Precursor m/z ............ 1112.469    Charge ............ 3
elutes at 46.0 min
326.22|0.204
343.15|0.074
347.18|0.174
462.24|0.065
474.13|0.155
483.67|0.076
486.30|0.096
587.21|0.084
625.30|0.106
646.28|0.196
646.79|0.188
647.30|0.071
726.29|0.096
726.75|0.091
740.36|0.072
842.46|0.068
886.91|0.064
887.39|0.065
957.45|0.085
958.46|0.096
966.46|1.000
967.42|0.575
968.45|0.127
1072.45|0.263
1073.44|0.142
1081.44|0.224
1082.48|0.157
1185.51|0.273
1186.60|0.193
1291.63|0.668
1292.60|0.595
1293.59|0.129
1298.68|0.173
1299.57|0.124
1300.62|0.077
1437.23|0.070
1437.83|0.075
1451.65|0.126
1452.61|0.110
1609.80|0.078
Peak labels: 347.18 -> y3 | 462.24 -> y4 | 483.67 -> y8++ | 625.30 -> y5 | 646.28 -> y11++ | 726.29 -> y12++ | 740.36 -> y6 | 842.46 -> b7 | 957.45 -> b8 | 966.46 -> y8 | 967.42 -> y8 iso1 | 1072.45 -> b9 | 1073.44 -> b9 iso1 | 1081.44 -> y9 | 1082.48 -> y9 iso1 | 1185.51 -> b10 or b20++ | 1291.63 -> y11 | 1292.60 -> y11 iso1 | 1298.68 -> b11 or b22++ | 1437.83 -> b24++ | 1451.65 -> y12 | 1452.61 -> y12 iso1
ID: FVHDDDLDDIINDEDLC(cam)PLDPEDYDGDR - high
PTMs: carbamidomethylation on C17
Formula: C140H203N35O58S
Calculated monoisotopic mass: 3334.3732 Da
Intensity explained: 73%
Bonds covered: 11 of 27
Precursor neutral mass: 3334.385 Da

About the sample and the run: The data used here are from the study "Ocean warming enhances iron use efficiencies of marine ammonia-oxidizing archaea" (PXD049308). Species of origin: Nitrosopumilus maritimus SCM1. The sample: strain: SCM1; material: whole cells; medium: trace metal clean medium with 1 mM ammonia. Digestion enzyme: trypsin. Measurements were performed with Orbitrap Fusion as the instrument. Fragments were measured at unit resolution, so match them within 0.5 m/z.